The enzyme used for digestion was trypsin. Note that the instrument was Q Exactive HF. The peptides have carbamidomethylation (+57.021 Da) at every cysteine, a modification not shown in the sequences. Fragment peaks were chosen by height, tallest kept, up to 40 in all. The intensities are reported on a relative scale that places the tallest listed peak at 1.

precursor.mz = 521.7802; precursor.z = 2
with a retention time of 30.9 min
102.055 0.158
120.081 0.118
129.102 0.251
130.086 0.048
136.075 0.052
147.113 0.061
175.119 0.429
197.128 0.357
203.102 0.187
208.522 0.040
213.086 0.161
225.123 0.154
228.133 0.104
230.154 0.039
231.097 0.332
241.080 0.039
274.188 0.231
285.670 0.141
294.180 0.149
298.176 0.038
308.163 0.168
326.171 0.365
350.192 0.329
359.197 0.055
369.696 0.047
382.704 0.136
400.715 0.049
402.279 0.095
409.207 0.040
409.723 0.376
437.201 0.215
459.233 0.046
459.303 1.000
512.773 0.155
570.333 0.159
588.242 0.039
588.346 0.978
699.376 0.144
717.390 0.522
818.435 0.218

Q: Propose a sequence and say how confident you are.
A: (-17.03)-QLTEEGKVR
Chance of being right: 0.99
Other candidates: nothing close

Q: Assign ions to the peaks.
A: 459.303: y4, 588.346: y5, 717.390: y6, 175.119: y1, 409.723: y7²⁺, 326.171: b3, 197.128: a2, 231.097: internal TE, 350.192: y6-H2O²⁺, 274.188: y2, 818.435: y7, 437.201: b4-H2O, 203.102: internal TE-CO, 308.163: b3-H2O, 213.086: internal TE-H2O, 570.333: y5-H2O, 102.055: immonium E, 512.773: p-H2O²⁺, 225.123: b2, 699.376: y6-H2O, 285.670: y5-H2O²⁺, 402.279: y3, 359.197: y6²⁺, 400.715: y7-H2O²⁺, 230.154: y4²⁺, 298.176: a3

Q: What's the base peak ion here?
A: Assignment for m/z 459.303: y4, i.e. the last 4 residues (GKVR), charge 1+.